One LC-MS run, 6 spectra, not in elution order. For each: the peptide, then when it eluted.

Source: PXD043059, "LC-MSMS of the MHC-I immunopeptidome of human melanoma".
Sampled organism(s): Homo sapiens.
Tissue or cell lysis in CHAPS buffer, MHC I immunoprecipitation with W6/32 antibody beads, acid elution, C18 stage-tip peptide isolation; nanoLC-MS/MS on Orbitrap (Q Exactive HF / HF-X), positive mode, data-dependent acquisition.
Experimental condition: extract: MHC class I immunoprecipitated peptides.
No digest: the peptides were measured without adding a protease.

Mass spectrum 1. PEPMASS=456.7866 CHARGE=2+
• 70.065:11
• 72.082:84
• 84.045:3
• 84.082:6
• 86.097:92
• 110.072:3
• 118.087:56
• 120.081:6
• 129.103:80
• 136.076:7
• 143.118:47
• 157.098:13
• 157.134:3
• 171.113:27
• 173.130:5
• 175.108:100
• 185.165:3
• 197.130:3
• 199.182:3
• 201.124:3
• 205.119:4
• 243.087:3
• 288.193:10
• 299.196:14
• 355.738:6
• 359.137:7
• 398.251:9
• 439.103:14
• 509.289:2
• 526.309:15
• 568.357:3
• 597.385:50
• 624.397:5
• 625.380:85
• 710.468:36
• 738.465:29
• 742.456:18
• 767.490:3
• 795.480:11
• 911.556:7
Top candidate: AVARAGVLGV
Est. probability: 99%
Peaks accounted for: 72.082 -> Imm-V, 86.097 -> Imm-L/I, 118.087 -> y1, 143.118 -> a2, 157.098 -> y2-H2O, 171.113 -> b2, 175.108 -> y2, 288.193 -> y3, 398.251 -> b4, 509.289 -> b6-NH3, 526.309 -> b6, 597.385 -> a7, 625.380 -> b7, 710.468 -> a8, 738.465 -> b8, 742.456 -> y8, 767.490 -> a9, 795.480 -> b9
Retention time: 58.5 min

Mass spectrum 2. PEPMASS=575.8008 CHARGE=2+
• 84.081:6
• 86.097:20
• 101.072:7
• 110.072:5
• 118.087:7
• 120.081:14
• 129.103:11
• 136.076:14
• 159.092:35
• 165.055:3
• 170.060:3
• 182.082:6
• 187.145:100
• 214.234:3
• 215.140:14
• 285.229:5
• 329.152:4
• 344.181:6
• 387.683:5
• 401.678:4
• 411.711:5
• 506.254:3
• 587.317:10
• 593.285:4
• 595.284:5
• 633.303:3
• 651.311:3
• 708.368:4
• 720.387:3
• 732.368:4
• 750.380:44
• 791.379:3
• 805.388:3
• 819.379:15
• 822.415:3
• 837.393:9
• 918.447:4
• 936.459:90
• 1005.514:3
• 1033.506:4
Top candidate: TLWYRSPEV
Est. probability: 99%
Peaks accounted for: 86.097 -> Imm-L/I, 118.087 -> y1, 136.076 -> Imm-Y, 159.092 -> Imm-W, 187.145 -> a2, 215.140 -> b2, 344.181 -> y3, 506.254 -> int WYR, 587.317 -> y5, 593.285 -> int WYRS, 720.387 -> b5, 732.368 -> y6-H2O, 750.380 -> y6, 918.447 -> y7-H2O, 936.459 -> y7, 1005.514 -> a8, 1033.506 -> b8
Retention time: 68.4 min

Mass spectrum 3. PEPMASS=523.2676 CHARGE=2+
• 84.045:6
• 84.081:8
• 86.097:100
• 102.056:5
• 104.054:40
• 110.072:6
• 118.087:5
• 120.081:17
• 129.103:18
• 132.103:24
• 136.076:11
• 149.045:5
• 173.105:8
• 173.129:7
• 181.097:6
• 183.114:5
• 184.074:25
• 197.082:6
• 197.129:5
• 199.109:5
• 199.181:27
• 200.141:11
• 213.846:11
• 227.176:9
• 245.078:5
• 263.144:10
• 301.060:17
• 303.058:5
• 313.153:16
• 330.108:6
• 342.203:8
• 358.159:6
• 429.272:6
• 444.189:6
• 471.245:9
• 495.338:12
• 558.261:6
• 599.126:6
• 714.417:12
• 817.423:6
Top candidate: LLDEPTNML
Est. probability: 98%
Peaks accounted for: 84.045 -> Imm-E-H2O, 86.097 -> Imm-L/I, 102.056 -> Imm-E, 104.054 -> Imm-M, 132.103 -> y1, 181.097 -> int PT-H2O, 199.109 -> int PT, 199.181 -> a2, 227.176 -> b2, 245.078 -> int DE, 263.144 -> y2, 313.153 -> int PTN, 342.203 -> b3, 444.189 -> int PTNM, 471.245 -> b4, 558.261 -> y5-NH3
Retention time: 82.5 min

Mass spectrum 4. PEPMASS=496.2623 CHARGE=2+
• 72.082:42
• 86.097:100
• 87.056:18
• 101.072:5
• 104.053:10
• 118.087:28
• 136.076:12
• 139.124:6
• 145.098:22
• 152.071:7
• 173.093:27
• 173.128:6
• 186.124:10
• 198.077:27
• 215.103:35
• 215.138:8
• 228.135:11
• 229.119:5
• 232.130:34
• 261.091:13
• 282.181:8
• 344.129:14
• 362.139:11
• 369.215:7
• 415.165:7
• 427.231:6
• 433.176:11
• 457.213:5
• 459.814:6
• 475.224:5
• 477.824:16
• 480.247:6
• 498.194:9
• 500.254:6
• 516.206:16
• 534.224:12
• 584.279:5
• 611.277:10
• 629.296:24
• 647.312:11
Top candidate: TAMETLINV
Est. probability: 98%
Peaks accounted for: 72.082 -> Imm-V, 86.097 -> Imm-L/I, 87.056 -> Imm-N, 104.053 -> Imm-M, 118.087 -> y1, 145.098 -> a2, 173.093 -> b2, 215.103 -> y2-NH3, 215.138 -> int TL, 228.135 -> int IN, 232.130 -> y2, 261.091 -> int ME, 344.129 -> int MET-H2O, 362.139 -> int MET, 415.165 -> b4-H2O, 433.176 -> b4, 475.224 -> int METL, 534.224 -> b5, 629.296 -> b6-H2O, 647.312 -> b6
Retention time: 85.8 min

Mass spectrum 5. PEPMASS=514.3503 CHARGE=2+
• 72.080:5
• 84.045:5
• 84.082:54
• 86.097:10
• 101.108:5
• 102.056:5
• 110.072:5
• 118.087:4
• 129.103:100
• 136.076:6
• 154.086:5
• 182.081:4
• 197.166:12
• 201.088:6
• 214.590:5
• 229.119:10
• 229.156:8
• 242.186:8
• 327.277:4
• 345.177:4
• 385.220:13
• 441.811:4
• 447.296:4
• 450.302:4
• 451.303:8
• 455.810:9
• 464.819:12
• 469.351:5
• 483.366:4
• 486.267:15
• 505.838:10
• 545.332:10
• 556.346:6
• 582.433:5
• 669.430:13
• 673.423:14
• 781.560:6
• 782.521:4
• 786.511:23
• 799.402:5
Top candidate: KIIKKVAEV
Est. probability: 98%
Peaks accounted for: 72.080 -> Imm-V, 84.045 -> Imm-E-H2O, 84.082 -> Imm-K-NH3, 86.097 -> Imm-L/I, 101.108 -> a1, 102.056 -> Imm-E, 118.087 -> y1, 229.119 -> y2-H2O, 242.186 -> b2, 327.277 -> a3, 447.296 -> b8-NH3 2+, 450.302 -> y8 2+, 455.810 -> b8 2+, 469.351 -> int IKKV, 483.366 -> b4, 505.838 -> p-NH3 2+, 545.332 -> y5, 673.423 -> y6, 781.560 -> b7, 786.511 -> y7
Retention time: 30.7 min

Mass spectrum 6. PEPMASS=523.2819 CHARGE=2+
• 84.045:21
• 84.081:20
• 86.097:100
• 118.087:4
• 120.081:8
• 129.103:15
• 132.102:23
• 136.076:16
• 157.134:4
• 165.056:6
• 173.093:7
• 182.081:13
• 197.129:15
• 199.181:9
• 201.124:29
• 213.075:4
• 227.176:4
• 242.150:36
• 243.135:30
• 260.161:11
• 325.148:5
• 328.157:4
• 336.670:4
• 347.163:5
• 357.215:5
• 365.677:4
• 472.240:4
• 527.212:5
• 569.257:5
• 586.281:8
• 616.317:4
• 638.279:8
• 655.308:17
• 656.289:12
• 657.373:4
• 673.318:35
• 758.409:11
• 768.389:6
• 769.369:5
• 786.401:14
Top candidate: KLDDNSIQL
Est. probability: 99%
Peaks accounted for: 84.045 -> Imm-Q-NH3, 84.081 -> Imm-K-NH3, 86.097 -> Imm-L/I, 132.102 -> y1, 201.124 -> int SI, 242.150 -> y2-H2O, 243.135 -> y2-NH3, 260.161 -> y2, 328.157 -> b6-H2O 2+, 357.215 -> b3, 472.240 -> b4, 569.257 -> b5-NH3, 586.281 -> b5, 655.308 -> b6-H2O, 656.289 -> b6-NH3, 673.318 -> b6, 758.409 -> a7, 768.389 -> b7-H2O, 769.369 -> b7-NH3, 786.401 -> b7
Retention time: 60.9 min